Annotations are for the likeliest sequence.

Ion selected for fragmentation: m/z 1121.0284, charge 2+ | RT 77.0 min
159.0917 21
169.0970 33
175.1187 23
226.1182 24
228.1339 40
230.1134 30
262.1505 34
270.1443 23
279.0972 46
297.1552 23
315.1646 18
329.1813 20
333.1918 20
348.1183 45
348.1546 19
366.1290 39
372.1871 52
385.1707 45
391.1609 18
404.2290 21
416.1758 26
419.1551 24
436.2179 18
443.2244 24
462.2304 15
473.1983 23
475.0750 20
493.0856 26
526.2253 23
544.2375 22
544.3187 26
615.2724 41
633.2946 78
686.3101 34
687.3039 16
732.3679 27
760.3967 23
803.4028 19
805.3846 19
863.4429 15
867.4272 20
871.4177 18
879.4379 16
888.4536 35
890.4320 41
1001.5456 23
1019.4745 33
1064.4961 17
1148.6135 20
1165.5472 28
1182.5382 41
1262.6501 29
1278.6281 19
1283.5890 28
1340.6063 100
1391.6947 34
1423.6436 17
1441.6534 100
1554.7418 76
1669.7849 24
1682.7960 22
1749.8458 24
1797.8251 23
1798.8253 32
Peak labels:
ion	m/z
y1	175.1187
b4	372.1871
int(ENF)	391.1609
int(QTDA)	416.1758
b5	443.2244
y5	544.3187
b7	687.3039
y7	760.3967
y8-NH3	871.4177
y8	888.4536
y9	1001.5456
y10	1148.6135
y11	1262.6501
y12	1391.6947
y13	1554.7418
y14	1669.7849
y15	1798.8253
Possible peptides:
1. SGLNAEN(deam)YENFIQTDAAINR	98%
Modified residues: deamidation on N7 | Calculated monoisotopic mass: 2240.0346 Da | Precursor mass error: +3.4 ppm | Share of listed intensity explained: 26% | Backbone bonds with an ion: 12 of 19

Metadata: The protein sample was treated with trypsin for digestion. Instrument: Q Exactive HF; fragmentation: HCD.